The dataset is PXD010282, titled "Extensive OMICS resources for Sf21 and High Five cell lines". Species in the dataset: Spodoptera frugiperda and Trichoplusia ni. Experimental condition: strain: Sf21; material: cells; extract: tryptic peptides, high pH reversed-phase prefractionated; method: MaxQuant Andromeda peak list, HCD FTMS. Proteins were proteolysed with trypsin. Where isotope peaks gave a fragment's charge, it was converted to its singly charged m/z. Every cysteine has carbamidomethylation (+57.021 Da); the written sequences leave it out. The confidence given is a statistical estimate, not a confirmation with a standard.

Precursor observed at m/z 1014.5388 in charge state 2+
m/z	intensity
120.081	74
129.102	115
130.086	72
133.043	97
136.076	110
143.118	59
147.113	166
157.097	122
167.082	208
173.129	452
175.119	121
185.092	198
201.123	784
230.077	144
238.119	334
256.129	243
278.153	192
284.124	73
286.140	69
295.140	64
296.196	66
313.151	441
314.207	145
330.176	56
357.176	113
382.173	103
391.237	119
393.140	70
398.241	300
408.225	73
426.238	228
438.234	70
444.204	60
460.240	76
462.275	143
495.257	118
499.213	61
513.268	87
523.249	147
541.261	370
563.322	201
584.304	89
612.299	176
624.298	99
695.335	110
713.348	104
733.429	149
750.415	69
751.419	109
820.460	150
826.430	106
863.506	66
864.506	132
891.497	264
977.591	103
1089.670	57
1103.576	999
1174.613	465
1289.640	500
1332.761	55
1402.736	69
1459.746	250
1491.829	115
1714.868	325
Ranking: {"SLLPSAGIDAPDASGLTALMK": "confident"}
Mods: none
Chemical formula: C88H150N22O30S
Error: +1.1 ppm
Explained intensity: 72%
Bonds covered: 15 of 20
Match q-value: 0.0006
Ions assigned: y1 (147.113) | y2 (278.153) | y3 (391.237) | y4 (462.275) | y5 (563.322) | y7 (733.429) | y8 (820.460) | y9 (891.497) | y11 (1103.576) | y12 (1174.613) | y13 (1289.640) | y14 (1402.736) | y15 (1459.746) | y18 (1714.868) | b2 (201.123) | b3 (314.207) | y1-H2O (129.102) | y1-NH3 (130.086) | y10-NH3++ (495.257) | b3-H2O (296.196) | a2 (173.129) | internal PS-CO (157.097) | internal PS-H2O (167.082) | internal PS (185.092) | internal PSA-H2O (238.119) | internal PSA (256.129) | internal DAP (284.124) | internal GID (286.140) | internal PSAG (313.151) | internal AGID (357.176) | internal PSAGI (426.238) | internal PSAGID (541.261)